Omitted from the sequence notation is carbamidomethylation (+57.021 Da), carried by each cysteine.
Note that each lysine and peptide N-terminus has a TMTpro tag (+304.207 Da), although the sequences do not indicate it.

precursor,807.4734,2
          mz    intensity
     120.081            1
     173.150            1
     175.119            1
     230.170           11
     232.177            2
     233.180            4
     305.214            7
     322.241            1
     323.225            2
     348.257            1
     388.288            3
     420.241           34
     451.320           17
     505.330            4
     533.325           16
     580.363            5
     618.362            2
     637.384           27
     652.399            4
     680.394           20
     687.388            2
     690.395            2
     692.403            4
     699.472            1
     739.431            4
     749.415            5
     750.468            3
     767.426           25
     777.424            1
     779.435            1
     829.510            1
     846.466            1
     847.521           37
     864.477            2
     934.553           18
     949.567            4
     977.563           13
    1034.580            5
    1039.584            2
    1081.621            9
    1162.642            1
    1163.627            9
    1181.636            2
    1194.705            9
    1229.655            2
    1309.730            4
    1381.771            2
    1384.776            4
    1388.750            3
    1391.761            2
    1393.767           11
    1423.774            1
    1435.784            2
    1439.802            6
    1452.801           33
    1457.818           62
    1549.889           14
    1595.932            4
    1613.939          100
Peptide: DIFSPIGEK - 99%
PTMs: only the fixed ones
Elemental formula: C62[13C]14H122N12[15N]4O21
Theoretical neutral mass: 1612.9322 Da
Mass error: +0.1 ppm
Explained intensity: 66%
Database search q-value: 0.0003
Protein: Aminopeptidase (NPEPPS, A0A9F2KV83)
Precursor neutral mass: 1612.932 Da
Order not fixed by the main ion series: none
What each peak is: 120.08 -> imm. F | 305.21 -> cleaved tag | 420.24 -> b1 | 451.32 -> y1 | 505.33 -> a2 | 533.33 -> b2 | 580.36 -> y2 | 637.38 -> y3 | 652.40 -> a3 | 680.39 -> b3 | 739.43 -> a4 | 749.42 -> b4-H2O | 750.47 -> y4 | 767.43 -> b4 | 829.51 -> y5-H2O | 846.47 -> b5-H2O | 847.52 -> y5 | 864.48 -> b5 | 934.55 -> y6 | 949.57 -> a6 | 977.56 -> b6 | 1034.58 -> b7 | 1081.62 -> y7 | 1163.63 -> b8 | 1194.71 -> y8 | 1613.94 -> p

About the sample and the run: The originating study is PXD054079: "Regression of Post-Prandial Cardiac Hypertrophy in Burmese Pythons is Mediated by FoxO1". The sample material stems from Python bivittatus. Experimental condition: material: heart ventricle tissue; mixed: pooled feeding timepoints (TMT multiplex). The proteins were cleaved with trypsin. Instrument of acquisition: Q Exactive HF-X. Multiply charged fragments may be listed at their singly charged m/z, since the data were charge-deconvoluted.